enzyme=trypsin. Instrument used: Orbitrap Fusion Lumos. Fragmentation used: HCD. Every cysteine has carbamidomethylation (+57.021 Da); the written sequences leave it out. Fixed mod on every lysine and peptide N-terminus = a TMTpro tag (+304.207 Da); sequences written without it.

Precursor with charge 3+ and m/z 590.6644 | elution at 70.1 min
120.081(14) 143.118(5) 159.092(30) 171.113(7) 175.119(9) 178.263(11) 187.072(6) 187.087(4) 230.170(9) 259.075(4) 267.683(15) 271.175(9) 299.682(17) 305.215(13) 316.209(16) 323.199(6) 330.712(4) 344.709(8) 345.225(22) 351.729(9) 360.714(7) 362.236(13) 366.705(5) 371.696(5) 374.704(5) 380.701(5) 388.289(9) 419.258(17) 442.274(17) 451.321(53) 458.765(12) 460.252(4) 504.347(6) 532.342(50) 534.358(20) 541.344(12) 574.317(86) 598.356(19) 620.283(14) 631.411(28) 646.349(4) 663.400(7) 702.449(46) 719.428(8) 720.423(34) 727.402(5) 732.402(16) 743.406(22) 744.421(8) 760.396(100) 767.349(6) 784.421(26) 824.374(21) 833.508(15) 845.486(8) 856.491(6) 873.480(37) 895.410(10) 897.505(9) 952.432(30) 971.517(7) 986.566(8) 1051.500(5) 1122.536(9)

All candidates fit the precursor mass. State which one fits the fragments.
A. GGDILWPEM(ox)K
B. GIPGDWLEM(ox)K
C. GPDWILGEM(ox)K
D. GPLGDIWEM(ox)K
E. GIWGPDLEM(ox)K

C, which is GPDWILGEM(ox)K. b and y ions with a match: 6 for A, 6 for B, 11 for C, 6 for D and 5 for E.

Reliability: almost certain, 99%
Identified fragments:
Imm-W: 159.092
y2-CH4SO 2+: 267.683
y2 2+: 299.682
intact tag: 305.215
b1: 362.236
y1: 451.321
y2-CH4SO: 534.358
b3: 574.317
y2: 598.356
y3-CH4SO: 663.400
y4-CH4SO: 720.423
y3: 727.402
a4: 732.402
b4: 760.396
y4: 784.421
y5-CH4SO: 833.508
a5: 845.486
b5: 873.480
y5: 897.505
b6: 986.566
Looks chimeric with: HVFIDLPTLQER/3 at m/z 591.34, with y1 175.119, b2 541.344, y5 646.349, y6 743.406, y7 856.491, y8 971.517